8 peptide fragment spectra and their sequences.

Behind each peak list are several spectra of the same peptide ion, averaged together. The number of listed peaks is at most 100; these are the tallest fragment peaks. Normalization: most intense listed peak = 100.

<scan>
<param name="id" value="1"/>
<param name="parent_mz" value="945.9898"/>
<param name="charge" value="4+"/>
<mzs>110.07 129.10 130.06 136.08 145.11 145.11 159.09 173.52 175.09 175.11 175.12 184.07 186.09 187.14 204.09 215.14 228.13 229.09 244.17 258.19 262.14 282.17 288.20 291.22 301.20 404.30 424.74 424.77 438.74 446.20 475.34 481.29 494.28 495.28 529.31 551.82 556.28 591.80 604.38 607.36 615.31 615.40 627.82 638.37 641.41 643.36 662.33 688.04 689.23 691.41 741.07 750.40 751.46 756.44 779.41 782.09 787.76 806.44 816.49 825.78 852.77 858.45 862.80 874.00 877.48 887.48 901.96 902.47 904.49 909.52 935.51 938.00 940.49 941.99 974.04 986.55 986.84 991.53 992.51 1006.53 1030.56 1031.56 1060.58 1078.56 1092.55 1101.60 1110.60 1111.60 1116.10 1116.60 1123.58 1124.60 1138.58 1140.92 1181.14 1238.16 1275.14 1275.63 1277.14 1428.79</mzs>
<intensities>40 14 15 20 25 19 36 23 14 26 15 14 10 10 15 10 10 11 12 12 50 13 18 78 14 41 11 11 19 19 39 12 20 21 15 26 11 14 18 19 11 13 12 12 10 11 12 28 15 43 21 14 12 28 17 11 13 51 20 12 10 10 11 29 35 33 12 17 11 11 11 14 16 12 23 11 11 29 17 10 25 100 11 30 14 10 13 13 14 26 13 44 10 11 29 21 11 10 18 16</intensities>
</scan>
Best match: (+144.10)-EDK(+144.10)NTILSAVK(+144.10)DAEDWLNNNSNADSEALK(+144.10) (firm)
Bonds covered: 20 of 28
Explained peaks: y_1 +K(+144.10) (291.22), y_2 +L (404.30), y_3 +A (475.34), y_4 +E (604.38), y_5 +S (691.41), y_6 +D (806.44), y_7 +A (877.48), y_8 +N (991.53), y_9 +S (1078.56), b_5^2 (438.74), b_6^2 +I (495.28), b_7^2 +L (551.82), b_11^2 (816.49), b_12^2 +D (874.00), b_13^2 +A (909.52), b_14^2 +E (974.04), b_15^2 +D (1031.56), b_15^3 (688.04), b_16^2 +W (1124.60), b_17^2 +L (1181.14), b_17^3 (787.76), b_18^2 +N (1238.16), b_18^3 (825.78), b_23^3 (992.51), b_5-18 (858.45), b_16-17^2 (1116.10), int(NA) (186.09), int(TI-28) (187.14), int(TI) (215.14), int(LN) (228.13), int(NN) (229.09), imm. W (159.09), intact tag (145.11), b_16-17^2 iso1 (1116.60)

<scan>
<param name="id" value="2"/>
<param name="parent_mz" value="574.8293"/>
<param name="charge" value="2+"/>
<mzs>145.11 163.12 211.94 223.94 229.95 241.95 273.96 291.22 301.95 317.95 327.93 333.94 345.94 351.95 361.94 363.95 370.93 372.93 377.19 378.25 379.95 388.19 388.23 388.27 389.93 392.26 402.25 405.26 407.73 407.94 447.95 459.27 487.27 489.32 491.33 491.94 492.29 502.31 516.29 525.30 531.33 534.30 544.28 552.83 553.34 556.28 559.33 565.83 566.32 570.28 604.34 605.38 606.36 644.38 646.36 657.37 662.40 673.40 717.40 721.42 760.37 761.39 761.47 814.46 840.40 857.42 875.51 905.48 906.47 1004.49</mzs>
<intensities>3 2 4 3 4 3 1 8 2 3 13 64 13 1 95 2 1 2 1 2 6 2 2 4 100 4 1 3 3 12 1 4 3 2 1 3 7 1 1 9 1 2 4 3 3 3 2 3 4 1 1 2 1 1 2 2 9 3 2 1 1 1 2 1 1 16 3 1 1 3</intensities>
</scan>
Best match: (+144.10)-ENVGISNK(+144.10) (good)
Bonds covered: 7 of 7
Explained peaks: y_1 +K(+144.10) (291.22), y_2 +N (405.26), y_3 +S (492.29), y_4 +I (605.38), y_5 +G (662.40), y_6 +V (761.47), y_7 +N (875.51), b_2 +(+144.10)-EN (388.19), b_3 +V (487.27), b_4 +G (544.28), b_5 +I (657.37), y_2-17 (388.23), y_5-18 (644.38), a_3 (459.27), a_4 (516.29), prec-18^2 (565.83), prec-17^2 (566.32), intact tag (145.11)

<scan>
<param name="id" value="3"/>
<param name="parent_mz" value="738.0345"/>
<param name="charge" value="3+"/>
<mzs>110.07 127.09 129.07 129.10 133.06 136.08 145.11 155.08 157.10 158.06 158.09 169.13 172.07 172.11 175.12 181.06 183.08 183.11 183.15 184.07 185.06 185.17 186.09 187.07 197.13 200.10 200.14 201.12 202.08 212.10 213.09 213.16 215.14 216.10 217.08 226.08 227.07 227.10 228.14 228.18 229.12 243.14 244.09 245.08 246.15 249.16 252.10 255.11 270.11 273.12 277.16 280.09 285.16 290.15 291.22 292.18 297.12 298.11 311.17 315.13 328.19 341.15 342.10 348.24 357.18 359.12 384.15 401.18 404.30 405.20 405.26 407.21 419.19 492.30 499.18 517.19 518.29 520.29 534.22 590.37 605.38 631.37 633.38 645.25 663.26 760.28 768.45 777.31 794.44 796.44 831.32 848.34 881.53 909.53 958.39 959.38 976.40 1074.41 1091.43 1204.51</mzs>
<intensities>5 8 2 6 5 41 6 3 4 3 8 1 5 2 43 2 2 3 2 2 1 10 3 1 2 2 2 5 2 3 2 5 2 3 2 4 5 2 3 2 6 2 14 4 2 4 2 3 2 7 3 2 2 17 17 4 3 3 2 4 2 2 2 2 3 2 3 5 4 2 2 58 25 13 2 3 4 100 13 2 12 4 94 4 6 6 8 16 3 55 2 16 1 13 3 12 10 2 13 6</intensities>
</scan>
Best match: (+144.10)-FDLIYLVIDQANEDEDR (firm)
Bonds covered: 16 of 16
Explained peaks: y_1 +R (175.12), y_2 +D (290.15), y_3 +E (419.19), y_4 +D (534.22), y_5 +E (663.26), y_6 +N (777.31), y_7 +A (848.34), y_8 +Q (976.40), y_9 +D (1091.43), y_10 +I (1204.51), b_1 +(+144.10)-F (292.18), b_2 +D (407.21), b_3 +L (520.29), b_4 +I (633.38), b_5 +Y (796.44), b_6 +L (909.53), y_1-17 (158.09), y_2-17 (273.12), y_3-18 (401.18), y_4-17 (517.19), y_5-18 (645.25), y_6-17 (760.28), y_7-17 (831.32), y_8-18 (958.39), y_8-17 (959.38), y_9-17 (1074.41), a_3 (492.30), a_4 (605.38), a_5 (768.45), a_6 (881.53), int(QA-28) (172.11), int(LV-28) (185.17), int(AN) (186.09), int(QA) (200.10), int(DL-28) (201.12), int(LV) (213.16), int(DQ-28) (216.10), int(ED-28) (217.08), int(ED-18) (227.07), int(DL) (229.12), int(DQ) (244.09), int(ED) (245.08), int(IY-28) (249.16), int(IY) (277.16), int(DQA) (315.13), int(VID) (328.19), int(IDQ) (357.18), int(NED) (359.12), imm. Y (136.08), intact tag (145.11)

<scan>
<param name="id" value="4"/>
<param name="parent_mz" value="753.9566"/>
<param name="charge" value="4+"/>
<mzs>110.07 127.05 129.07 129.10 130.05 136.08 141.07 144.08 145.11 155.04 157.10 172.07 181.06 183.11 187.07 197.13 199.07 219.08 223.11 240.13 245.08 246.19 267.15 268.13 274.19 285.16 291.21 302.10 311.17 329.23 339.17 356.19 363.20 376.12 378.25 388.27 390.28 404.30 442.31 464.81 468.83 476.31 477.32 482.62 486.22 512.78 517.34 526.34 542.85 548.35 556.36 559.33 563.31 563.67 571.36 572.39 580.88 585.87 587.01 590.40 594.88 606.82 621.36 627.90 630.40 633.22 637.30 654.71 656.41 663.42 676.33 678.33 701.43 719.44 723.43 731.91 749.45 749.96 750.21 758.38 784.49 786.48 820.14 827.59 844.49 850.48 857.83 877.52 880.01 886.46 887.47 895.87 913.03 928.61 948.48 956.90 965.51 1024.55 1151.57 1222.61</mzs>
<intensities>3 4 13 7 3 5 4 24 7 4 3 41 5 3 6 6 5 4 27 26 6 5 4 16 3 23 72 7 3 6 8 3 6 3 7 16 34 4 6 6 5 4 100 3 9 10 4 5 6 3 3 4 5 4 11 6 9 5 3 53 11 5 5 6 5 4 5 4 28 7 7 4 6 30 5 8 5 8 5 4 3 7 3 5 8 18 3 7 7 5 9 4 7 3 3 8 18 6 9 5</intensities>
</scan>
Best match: (+144.10)-ALLLK(+144.10)HSHAGELEALGGVK(+144.10)PAVLTR (firm)
Bonds covered: 14 of 24
Explained peaks: y_6 (656.41), y_7 +K(+144.10) (928.61), y_7^2 (464.81), y_9^2 +GV (542.85), y_10^2 +G (571.36), y_11^2 +L (627.90), y_12^2 +A (663.42), y_14^2 +LE (784.49), y_16^2 +GE (877.52), y_17^2 +A (913.03), y_18^3 +H (654.71), y_21^3 +K(+144.10)HS (820.14), y_22^3 +L (857.83), b_2 +(+144.10)-AL (329.23), b_3 +L (442.31), b_5 +LK(+144.10) (827.59), b_7^2 +HS (526.34), b_8^2 +H (594.88), b_9^2 +A (630.40), b_11^2 +GE (723.43), b_11^3 (482.62), b_13^2 +LE (844.49), b_14^2 +A (880.01), b_14^3 (587.01), b_19^3 (786.48), b_7-18^2 (517.34), b_8-18^2 (585.87), prec-18^4 (749.45), imm. H (110.07), intact tag (145.11)

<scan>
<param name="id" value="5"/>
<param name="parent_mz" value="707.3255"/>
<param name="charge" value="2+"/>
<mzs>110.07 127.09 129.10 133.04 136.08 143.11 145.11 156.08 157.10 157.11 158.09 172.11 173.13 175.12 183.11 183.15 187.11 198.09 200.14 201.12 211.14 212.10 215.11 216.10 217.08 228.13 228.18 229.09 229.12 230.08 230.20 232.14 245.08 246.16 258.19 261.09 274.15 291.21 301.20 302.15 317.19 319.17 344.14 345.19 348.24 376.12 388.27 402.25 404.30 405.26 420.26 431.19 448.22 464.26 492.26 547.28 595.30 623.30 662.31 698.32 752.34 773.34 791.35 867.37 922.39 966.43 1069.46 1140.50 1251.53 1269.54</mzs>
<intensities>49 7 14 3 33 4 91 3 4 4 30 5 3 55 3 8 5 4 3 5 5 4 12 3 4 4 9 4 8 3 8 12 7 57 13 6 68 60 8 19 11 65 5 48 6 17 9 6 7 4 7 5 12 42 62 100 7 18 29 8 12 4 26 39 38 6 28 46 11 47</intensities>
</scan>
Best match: (+144.10)-EAFMEDVESGR (firm)
Bonds covered: 10 of 10
Explained peaks: y_1 +R (175.12), y_2 +G (232.14), y_3 +S (319.17), y_4 +E (448.22), y_5 +V (547.28), y_6 +D (662.31), y_7 +E (791.35), y_8 +M (922.39), y_9 +F (1069.46), y_10 +A (1140.50), b_1 +(+144.10)-E (274.15), b_2 +A (345.19), b_3 +F (492.26), b_4 +M (623.30), b_5 +E (752.34), b_6 +D (867.37), b_7 +V (966.43), y_1-18 (157.11), y_1-17 (158.09), y_2-17 (215.11), y_3-17 (302.15), y_4-17 (431.19), y_7-18 (773.34), a_1 (246.16), a_2 (317.19), a_3 (464.26), a_4 (595.30), prec-18^2 (698.32), int(VE-28) (201.12), int(ES) (217.08), int(VE) (229.12), int(ED) (245.08), int(ME) (261.09), int(EDV) (344.14), int(MED) (376.12), intact tag (145.11)

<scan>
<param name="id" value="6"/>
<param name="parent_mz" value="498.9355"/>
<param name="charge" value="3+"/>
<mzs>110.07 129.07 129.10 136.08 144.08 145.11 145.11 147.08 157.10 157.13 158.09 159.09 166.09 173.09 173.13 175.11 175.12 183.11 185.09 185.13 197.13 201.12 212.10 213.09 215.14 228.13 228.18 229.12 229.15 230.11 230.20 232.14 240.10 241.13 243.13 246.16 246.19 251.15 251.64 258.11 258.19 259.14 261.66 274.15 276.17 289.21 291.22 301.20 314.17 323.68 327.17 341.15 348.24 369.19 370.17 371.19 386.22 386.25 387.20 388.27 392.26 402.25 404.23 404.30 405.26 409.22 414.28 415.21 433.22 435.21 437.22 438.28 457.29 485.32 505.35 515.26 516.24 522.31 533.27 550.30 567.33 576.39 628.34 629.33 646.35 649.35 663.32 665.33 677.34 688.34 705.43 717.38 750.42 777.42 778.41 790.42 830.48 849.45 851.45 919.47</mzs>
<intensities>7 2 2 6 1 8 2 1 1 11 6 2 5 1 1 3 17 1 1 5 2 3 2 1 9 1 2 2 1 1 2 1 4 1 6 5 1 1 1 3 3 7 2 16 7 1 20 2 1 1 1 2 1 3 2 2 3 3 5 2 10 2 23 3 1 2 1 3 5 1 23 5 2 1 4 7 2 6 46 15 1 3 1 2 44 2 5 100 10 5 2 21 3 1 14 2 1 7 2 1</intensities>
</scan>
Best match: (+144.10)-EYIDIALEQTR (firm)
Bonds covered: 10 of 10
Explained peaks: y_1 +R (175.12), y_2 +T (276.17), y_3 +Q (404.23), y_4 +E (533.27), y_5 +L (646.35), y_5^2 (323.68), y_6 +A (717.38), y_7 +I (830.48), b_1 +(+144.10)-E (274.15), b_2 +Y (437.22), b_3 +I (550.30), b_4 +D (665.33), b_5 +I (778.41), b_6 +A (849.45), y_1-17 (158.09), y_2-17 (259.14), y_3-18 (386.22), y_3-17 (387.20), y_4-18 (515.26), y_4-17 (516.24), y_5-18 (628.34), y_5-17 (629.33), a_1 (246.16), a_2 (409.22), a_3 (522.31), a_5 (750.42), int(IA-28) (157.13), int(IA) (185.13), int(ID-28) (201.12), int(QT-18) (212.10), int(LE-28) (215.14), int(ID) (229.12), int(QT) (230.11), int(EQ-18) (240.10), int(LE) (243.13), int(EQ) (258.11), int(ALE) (314.17), int(LEQ) (371.19), imm. Y (136.08), intact tag (145.11)

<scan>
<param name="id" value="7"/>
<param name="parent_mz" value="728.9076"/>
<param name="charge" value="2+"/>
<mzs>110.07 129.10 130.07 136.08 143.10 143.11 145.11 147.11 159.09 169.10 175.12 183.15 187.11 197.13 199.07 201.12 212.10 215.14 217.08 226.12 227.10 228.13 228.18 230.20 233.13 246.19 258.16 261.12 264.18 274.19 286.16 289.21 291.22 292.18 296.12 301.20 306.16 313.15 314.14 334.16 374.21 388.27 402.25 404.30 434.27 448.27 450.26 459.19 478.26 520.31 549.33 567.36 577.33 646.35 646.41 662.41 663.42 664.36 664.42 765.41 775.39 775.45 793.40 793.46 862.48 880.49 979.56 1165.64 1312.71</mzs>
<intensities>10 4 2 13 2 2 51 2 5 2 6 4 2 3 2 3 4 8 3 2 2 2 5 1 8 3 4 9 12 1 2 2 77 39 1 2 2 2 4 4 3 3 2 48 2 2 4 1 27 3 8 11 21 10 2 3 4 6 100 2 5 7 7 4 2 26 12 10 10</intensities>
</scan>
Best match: (+144.10)-FWVSEPYLK(+144.10) (firm)
Bonds covered: 8 of 8
Explained peaks: y_1 +K(+144.10) (291.22), y_2 +L (404.30), y_3 +Y (567.36), y_4 +P (664.42), y_5 +E (793.46), y_6 +S (880.49), y_7 +V (979.56), y_8 +W (1165.64), b_1 +(+144.10)-F (292.18), b_2 +W (478.26), b_3 +V (577.33), b_4 +S (664.36), b_5 +E (793.40), y_1-17 (274.19), y_4-18 (646.41), y_5-18 (775.45), y_6-18 (862.48), b_4-18 (646.35), b_5-18 (775.39), a_1 (264.18), a_2 (450.26), a_3 (549.33), a_5 (765.41), int(VS-18) (169.10), int(VS) (187.11), int(SE-18) (199.07), int(SE) (217.08), int(EP) (227.10), int(PY-28) (233.13), int(WV-28) (258.16), int(PY) (261.12), int(WV) (286.16), int(SEP-18) (296.12), int(SEP) (314.14), int(PYL) (374.21), imm. Y (136.08), imm. W (159.09), intact tag (145.11)

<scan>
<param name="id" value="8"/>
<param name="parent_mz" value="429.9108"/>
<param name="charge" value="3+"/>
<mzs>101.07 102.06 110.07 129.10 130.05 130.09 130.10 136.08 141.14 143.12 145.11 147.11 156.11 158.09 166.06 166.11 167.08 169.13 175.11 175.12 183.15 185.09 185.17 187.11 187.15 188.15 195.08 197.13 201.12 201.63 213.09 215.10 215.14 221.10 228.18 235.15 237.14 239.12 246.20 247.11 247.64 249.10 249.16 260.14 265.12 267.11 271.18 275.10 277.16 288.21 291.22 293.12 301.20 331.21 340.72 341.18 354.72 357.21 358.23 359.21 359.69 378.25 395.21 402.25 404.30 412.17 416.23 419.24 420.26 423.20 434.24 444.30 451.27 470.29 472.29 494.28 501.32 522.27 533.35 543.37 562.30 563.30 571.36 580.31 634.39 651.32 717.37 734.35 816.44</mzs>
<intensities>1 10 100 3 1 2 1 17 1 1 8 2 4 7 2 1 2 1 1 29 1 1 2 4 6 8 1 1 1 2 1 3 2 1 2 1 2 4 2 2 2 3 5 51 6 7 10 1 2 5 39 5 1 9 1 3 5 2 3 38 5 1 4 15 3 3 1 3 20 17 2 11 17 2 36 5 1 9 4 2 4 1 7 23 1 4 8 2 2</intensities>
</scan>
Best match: (+144.10)-DVLVHEYLR (firm)
Bonds covered: 8 of 8
Explained peaks: y_1 +R (175.12), y_2 +L (288.21), y_3 +Y (451.27), y_4 +E (580.31), y_5 +H (717.37), y_6 +V (816.44), b_1 +(+144.10)-D (260.14), b_2 +V (359.21), b_3 +L (472.29), b_4 +V (571.36), b_5^2 +H (354.72), b_6^2 +E (419.24), y_1-17 (158.09), y_2-17 (271.18), y_3-17 (434.24), y_4-18 (562.30), a_2 (331.21), a_3 (444.30), a_4 (543.37), int(VH) (237.14), int(HE-28) (239.12), int(HE-18) (249.10), int(YL-28) (249.16), int(EY-28) (265.12), int(HE) (267.11), int(EY-18) (275.10), int(YL) (277.16), int(EY) (293.12), imm. E (102.06), imm. H (110.07), imm. Y (136.08), intact tag (145.11), y_4-18 iso1 (563.30)

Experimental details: The sample analysed here came from Plasmodium falciparum. Dissociation method: HCD.